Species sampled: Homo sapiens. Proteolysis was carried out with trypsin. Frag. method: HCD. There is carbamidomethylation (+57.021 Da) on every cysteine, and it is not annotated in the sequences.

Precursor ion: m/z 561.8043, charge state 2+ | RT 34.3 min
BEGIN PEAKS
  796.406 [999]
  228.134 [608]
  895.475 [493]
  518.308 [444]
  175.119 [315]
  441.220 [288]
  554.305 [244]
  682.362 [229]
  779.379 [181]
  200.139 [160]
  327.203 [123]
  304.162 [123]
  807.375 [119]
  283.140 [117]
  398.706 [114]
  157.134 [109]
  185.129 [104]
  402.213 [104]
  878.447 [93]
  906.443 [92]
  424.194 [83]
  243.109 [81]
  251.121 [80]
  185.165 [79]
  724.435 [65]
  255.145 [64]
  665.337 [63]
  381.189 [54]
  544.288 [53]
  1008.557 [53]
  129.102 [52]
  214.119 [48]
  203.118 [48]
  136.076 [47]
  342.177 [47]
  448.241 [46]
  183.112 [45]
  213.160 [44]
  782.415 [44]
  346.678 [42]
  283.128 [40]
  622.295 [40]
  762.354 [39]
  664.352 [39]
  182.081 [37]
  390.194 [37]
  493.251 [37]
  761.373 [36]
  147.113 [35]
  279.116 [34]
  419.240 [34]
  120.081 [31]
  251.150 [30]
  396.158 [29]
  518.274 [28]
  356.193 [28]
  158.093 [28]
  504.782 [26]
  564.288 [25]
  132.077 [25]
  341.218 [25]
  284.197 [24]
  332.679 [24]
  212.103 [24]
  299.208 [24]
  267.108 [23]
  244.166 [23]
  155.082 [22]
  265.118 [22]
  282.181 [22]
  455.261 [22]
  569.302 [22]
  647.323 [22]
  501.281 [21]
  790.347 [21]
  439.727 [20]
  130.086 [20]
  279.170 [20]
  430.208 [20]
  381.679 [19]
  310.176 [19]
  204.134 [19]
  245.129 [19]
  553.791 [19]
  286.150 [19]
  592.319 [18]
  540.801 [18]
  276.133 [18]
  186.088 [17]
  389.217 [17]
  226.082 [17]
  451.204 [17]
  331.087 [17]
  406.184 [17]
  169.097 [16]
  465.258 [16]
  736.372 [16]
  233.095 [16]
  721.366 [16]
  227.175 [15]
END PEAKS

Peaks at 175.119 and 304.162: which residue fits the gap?
The gap amounts to 129.043; the matching residue is glutamate (E) at residue mass 129.043.

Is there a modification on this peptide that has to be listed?
Yes, record carbamylation on the N-terminus.

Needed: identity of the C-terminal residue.
The residue is arginine (R).

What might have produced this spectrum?
[Carbamyl]-ALVNQLHER (99%)

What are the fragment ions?
158.093 y1-NH3; 175.119 y1; 185.165 internal-LV-CO; 200.139 a2; 213.160 internal-LV; 214.119 internal-VN; 228.134 b2; 243.109 internal-NQ; 251.150 internal-LH; 267.108 internal-HE; 286.150 y2-H2O; 299.208 a3; 304.162 y2; 327.203 b3; 332.679 y5-H2O²⁺; 342.177 internal-VNQ; 356.193 internal-NQL; 390.194 y6-NH3²⁺; 398.706 y6²⁺; 424.194 y3-NH3; 439.727 y7-NH3²⁺; 441.220 y3; 448.241 y7²⁺; 455.261 internal-LVNQ; 493.251 internal-NQLH; 504.782 y8²⁺; 554.305 y4; 569.302 b5; 664.352 y5-H2O; 665.337 y5-NH3; 682.362 y5; 779.379 y6-NH3; 796.406 y6; 878.447 y7-NH3; 895.475 y7; 1008.557 y8